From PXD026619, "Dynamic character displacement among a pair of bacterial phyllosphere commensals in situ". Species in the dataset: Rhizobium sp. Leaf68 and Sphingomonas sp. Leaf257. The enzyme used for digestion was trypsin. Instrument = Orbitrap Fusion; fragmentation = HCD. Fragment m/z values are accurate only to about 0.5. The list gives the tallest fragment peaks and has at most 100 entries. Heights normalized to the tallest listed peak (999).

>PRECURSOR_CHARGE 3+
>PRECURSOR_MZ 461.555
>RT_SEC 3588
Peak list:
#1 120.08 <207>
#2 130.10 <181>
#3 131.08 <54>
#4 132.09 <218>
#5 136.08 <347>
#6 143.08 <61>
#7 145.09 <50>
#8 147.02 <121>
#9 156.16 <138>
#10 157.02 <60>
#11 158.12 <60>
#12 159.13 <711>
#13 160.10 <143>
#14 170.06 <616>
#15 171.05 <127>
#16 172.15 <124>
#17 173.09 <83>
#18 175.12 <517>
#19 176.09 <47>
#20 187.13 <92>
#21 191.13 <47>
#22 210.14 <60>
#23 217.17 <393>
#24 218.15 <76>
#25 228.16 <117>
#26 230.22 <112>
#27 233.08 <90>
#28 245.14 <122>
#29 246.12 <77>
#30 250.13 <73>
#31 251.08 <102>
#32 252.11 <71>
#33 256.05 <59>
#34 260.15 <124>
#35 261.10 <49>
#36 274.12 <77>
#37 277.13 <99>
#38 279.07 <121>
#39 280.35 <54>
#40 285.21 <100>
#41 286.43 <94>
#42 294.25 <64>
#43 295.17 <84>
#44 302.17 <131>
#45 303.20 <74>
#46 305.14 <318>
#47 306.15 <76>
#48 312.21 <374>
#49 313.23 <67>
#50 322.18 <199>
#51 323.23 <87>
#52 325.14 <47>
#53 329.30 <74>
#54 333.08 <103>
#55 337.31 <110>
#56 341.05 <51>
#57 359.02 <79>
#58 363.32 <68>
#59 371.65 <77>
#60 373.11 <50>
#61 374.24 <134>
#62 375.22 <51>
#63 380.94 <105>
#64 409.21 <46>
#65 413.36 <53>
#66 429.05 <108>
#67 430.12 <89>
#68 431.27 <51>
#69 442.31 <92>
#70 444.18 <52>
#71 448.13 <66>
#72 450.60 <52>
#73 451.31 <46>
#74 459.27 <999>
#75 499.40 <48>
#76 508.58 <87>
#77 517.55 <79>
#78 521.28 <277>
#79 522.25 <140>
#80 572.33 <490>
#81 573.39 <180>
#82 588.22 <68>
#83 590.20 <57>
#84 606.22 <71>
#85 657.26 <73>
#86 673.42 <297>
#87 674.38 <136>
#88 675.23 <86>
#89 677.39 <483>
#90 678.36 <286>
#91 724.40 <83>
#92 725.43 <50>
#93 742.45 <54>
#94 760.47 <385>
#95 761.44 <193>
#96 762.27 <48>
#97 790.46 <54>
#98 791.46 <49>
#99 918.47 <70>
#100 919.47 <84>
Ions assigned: y1 +R 175.12, y2 +H 312.21, y3 +F 459.27, y3^2+ 230.22, y4 +L 572.33, y5 +T 673.42, y5^2+ 337.31, y6 +S 760.47, y6^2+ 380.94, y8 +GT 918.47, y2-NH3 295.17, y6-H2O 742.45, a2 322.18, F immonium 120.08, Y immonium 136.08, W immonium 159.13, y4 iso1 573.39, y5 iso1 674.38, y6 iso1 761.44
Peptide: WYDGTSTLFHR - very strong, 99%
Elemental formula: C64H87N17O18 | Explained intensity: 40% | Backbone bonds with an ion: 7 of 10 | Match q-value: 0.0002 | Precursor neutral mass: 1381.643 Da | Residues whose order the peaks leave open: W1-D3, G4-T5